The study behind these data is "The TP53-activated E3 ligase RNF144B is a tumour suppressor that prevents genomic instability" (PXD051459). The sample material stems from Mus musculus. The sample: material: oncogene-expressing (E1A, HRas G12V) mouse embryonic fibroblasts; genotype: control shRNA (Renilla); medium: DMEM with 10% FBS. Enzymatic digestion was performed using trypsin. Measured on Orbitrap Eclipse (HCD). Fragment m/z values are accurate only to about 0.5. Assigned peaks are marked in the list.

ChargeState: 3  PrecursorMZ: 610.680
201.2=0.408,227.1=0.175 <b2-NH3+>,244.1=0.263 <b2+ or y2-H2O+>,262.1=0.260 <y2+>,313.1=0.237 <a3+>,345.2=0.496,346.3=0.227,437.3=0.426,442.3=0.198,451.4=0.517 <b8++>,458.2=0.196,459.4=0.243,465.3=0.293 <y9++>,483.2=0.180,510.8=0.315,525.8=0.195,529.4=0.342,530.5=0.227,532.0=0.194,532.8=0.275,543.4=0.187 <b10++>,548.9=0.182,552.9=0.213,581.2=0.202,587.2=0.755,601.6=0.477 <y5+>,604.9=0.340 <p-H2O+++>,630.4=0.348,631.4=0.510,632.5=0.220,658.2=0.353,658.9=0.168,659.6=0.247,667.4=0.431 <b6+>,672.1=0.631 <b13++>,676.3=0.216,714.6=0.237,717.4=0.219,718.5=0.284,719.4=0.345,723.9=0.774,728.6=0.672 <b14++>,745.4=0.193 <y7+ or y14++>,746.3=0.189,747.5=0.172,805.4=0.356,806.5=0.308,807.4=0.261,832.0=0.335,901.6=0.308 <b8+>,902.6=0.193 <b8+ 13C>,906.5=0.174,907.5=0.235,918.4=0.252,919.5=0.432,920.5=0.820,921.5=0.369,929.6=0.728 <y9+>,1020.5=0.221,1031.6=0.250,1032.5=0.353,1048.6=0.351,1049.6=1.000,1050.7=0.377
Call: SRPVVQPHPSGSLIIDK
How sure: 99%
Alternatives: none
Mods: none
Elemental formula: C81H136N24O24
Calculated mass: 1829.0159 Da
Matched intensity: 27%
Species: Mus musculus
Observed mass: 1829.018 Da
Cleavage: one end was not made by the enzyme
Residues whose order the peaks leave open: S1-Q6, P7-H8, P9-S10, G11-S12, D16-K17